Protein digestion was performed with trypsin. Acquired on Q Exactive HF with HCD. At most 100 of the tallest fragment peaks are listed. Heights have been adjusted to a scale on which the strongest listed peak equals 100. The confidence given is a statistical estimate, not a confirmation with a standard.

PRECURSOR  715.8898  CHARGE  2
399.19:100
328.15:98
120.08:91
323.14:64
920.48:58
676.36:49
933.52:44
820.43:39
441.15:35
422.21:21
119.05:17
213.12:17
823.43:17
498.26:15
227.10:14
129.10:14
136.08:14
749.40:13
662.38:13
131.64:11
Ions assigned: 662.38 is y6, 749.40 is y7, 820.43 is y8, 933.52 is y9, 213.12 is b2, 328.15 is b3, 399.19 is b4, 498.26 is b5, 129.10 is y1-H2O
Leading candidate: [+27.9949]-ALDAVIASVTDSLK
Assignment confidence: 90%
Chemical formula: C62H107N15O23; Precursor error: -1.0 ppm; Measured neutral mass: 1429.765 Da